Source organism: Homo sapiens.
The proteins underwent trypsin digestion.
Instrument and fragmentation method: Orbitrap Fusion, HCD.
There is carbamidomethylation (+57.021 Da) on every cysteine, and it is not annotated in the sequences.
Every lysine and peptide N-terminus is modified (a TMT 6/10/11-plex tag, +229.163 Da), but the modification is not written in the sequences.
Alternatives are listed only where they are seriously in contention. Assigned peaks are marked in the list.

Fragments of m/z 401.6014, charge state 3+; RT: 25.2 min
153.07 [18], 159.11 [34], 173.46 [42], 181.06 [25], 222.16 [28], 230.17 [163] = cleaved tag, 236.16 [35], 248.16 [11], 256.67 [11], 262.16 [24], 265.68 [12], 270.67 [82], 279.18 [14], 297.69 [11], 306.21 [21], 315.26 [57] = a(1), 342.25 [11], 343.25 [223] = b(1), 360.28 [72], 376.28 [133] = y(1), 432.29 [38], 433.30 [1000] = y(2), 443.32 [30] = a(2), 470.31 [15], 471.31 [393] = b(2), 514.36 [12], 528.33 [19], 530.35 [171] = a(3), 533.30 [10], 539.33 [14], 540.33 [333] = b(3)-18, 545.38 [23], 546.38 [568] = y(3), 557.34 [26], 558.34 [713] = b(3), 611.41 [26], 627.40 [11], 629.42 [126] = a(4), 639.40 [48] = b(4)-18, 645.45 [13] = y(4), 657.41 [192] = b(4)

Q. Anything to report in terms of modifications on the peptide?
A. Modifications to report: none.

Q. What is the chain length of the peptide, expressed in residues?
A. Residue count: 7.

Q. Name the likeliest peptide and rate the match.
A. LQSVLGK (very high)

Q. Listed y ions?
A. y1, y2, y3 and y4.

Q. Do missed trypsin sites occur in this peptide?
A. No site was missed.

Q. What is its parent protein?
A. Dynactin subunit 2 (DCTN2, Q13561), residues 283 to 289.

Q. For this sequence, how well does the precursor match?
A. theoretical_mz=401.6006; error=+2.0 ppm.